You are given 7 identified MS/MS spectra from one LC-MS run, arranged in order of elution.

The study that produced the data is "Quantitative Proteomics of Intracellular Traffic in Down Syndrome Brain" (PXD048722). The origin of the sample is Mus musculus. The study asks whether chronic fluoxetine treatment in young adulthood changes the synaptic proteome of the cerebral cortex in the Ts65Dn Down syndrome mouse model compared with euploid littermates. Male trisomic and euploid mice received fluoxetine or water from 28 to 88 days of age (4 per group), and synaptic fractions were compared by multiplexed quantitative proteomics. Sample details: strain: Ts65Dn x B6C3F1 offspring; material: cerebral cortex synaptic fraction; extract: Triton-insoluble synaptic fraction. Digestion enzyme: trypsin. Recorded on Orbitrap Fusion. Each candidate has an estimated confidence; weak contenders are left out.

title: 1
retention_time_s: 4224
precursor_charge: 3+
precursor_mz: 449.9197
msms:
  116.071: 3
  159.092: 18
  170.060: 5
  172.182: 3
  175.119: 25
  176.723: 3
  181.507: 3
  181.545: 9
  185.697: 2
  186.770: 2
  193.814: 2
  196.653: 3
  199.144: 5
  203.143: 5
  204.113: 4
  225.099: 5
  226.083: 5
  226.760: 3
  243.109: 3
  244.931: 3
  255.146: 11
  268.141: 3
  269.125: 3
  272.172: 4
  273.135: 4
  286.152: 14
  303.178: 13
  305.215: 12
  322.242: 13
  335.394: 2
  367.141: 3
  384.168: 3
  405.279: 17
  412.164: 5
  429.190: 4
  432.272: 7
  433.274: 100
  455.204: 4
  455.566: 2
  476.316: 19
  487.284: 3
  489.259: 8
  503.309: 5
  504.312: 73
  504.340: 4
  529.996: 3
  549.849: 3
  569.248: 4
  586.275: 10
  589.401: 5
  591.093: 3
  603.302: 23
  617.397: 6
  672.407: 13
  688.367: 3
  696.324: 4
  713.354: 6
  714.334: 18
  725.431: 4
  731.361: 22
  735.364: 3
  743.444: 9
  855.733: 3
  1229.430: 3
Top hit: [+304.2071]-QAIQNWQR [99%]
Peak labels: y(1) at 175.119, y(2) at 303.178, y(3) at 489.259, y(4) at 603.302, y(5) at 731.361, b(1) at 433.274, b(2) at 504.312, b(3) at 617.397, y(2)-NH3 at 286.152, y(4)-NH3 at 586.275, y(5)-NH3 at 714.334, b(2)-NH3 at 487.284, a(1) at 405.279, a(2) at 476.316, a(3) at 589.401, internal QN at 243.109, internal QNW at 429.190, immonium W at 159.092, whole tag at 305.215

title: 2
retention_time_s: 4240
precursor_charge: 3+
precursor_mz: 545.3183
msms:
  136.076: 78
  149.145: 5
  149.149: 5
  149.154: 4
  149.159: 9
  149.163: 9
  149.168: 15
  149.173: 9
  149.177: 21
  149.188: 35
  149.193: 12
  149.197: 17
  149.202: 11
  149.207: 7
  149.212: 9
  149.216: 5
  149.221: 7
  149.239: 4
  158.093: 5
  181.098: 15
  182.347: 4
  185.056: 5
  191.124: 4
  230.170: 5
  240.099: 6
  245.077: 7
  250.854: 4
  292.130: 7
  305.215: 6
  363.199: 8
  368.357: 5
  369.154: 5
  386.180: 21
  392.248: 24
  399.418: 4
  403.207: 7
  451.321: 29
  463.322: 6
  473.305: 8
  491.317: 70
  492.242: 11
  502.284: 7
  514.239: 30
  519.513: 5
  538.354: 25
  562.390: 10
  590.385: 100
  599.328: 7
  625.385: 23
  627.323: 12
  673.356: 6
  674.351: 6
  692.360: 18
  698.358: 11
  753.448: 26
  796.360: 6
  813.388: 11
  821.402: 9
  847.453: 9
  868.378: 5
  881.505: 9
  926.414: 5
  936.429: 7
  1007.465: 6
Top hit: [+304.2071]-SVVYQQSSK[+304.2071] [99%]
Peak labels: y(1) at 451.321, y(2) at 538.354, y(3) at 625.385, b(1) at 392.248, b(2) at 491.317, b(3) at 590.385, b(4) at 753.448, b(5) at 881.505, b(2)-H2O at 473.305, a(2) at 463.322, a(3) at 562.390, internal YQ at 292.130, immonium Y at 136.076, whole tag at 305.215

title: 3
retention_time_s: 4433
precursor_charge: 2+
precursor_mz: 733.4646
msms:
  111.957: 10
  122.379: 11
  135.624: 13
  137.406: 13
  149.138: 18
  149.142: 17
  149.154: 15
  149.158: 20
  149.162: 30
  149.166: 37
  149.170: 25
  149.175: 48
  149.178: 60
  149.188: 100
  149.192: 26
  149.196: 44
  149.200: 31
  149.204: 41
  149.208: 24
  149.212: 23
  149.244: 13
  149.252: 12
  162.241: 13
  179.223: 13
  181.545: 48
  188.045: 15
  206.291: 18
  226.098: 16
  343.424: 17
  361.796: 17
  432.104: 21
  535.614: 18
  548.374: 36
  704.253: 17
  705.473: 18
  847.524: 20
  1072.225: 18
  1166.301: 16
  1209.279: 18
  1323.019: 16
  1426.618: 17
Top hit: [+304.2071]-VGTTLAAPK[+304.2071] [90%]
Peak labels: y(2) at 548.374, b(6) at 847.524

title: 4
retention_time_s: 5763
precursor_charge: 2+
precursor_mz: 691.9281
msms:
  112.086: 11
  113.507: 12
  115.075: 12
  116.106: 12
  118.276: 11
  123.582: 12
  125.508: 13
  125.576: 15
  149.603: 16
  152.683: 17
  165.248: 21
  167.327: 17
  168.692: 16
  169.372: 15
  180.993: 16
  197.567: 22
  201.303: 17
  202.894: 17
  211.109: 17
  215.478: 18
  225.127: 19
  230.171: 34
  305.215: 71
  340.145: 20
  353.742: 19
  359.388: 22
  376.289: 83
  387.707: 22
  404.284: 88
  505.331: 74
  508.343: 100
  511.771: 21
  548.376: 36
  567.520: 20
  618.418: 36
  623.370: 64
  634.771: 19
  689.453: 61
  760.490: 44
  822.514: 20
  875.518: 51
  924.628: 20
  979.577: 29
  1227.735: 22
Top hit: [+304.2071]-LLTGADGK[+304.2071] [85%]; or something else [15%]
Peak labels: y(2) at 508.343, y(3) at 623.370, b(4) at 689.453, b(5) at 760.490, b(6) at 875.518, whole tag at 305.215

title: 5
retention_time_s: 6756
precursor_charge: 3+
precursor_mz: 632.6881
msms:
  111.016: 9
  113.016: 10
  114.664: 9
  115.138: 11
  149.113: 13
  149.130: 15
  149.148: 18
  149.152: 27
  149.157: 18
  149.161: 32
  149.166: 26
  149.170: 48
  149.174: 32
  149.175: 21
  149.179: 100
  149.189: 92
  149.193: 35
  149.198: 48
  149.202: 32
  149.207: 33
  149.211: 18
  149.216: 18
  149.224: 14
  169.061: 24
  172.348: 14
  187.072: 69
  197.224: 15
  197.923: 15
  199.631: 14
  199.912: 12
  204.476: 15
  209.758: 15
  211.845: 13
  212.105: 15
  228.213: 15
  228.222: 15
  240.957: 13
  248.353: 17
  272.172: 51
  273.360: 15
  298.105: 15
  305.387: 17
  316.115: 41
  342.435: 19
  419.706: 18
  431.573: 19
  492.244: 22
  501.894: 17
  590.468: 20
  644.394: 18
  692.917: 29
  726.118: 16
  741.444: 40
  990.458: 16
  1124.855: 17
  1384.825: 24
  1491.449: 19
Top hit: [+42.0106]-SGEVPPNINIK[+304.2071]EPR [90%]
Peak labels: y(2) at 272.172, y(8)²⁺ at 644.394, y(9) at 1384.825, y(9)²⁺ at 692.917, y(10)²⁺ at 741.444, b(2) at 187.072, b(3) at 316.115, b(2)-H2O at 169.061, b(3)-H2O at 298.105

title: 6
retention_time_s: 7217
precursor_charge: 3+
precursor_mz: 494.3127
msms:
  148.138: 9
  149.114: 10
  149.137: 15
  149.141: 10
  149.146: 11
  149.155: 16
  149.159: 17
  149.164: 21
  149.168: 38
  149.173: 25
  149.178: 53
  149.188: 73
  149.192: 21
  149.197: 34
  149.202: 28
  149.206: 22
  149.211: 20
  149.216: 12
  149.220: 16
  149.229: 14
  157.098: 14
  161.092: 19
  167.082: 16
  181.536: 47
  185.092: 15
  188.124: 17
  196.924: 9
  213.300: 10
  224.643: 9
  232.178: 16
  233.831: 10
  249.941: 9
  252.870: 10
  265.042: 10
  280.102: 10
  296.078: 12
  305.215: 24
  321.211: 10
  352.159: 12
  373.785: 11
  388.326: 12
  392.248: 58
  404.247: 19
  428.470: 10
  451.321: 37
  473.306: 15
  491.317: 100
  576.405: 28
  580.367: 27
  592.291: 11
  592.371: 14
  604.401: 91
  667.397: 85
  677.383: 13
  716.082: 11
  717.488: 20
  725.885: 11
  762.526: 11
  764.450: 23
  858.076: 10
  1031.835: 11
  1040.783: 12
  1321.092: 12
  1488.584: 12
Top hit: [+304.2071]-SVLLPSEK[+304.2071] [99%]
Peak labels: y(1) at 451.321, y(2) at 580.367, y(3) at 667.397, y(4) at 764.450, b(1) at 392.248, b(2) at 491.317, b(3) at 604.401, b(4) at 717.488, b(2)-H2O at 473.306, a(3) at 576.405, whole tag at 305.215

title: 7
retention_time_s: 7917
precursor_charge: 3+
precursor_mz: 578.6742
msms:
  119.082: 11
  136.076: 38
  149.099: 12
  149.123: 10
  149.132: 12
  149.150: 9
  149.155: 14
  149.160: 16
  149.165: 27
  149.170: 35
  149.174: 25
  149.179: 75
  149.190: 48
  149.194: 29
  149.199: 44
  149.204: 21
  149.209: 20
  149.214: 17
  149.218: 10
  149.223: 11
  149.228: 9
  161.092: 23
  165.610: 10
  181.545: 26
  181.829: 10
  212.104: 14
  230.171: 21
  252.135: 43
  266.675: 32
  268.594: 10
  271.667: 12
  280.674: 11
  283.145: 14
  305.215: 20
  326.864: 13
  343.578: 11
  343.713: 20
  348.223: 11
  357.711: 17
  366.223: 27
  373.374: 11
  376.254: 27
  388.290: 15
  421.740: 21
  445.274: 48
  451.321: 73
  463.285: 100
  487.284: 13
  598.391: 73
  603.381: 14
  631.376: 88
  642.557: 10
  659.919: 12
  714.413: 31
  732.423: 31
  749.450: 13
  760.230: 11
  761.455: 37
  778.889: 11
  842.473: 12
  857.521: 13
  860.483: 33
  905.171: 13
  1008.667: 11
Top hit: [+304.2071]-ASPATQIYFK[+304.2071] [99%]
Peak labels: y(1) at 451.321, y(2) at 598.391, y(3) at 761.455, b(1) at 376.254, b(2) at 463.285, b(4) at 631.376, b(5) at 732.423, b(6) at 860.483, b(2)-H2O at 445.274, b(5)-H2O at 714.413, b(6)-H2O at 842.473, a(4) at 603.381, immonium Y at 136.076, whole tag at 305.215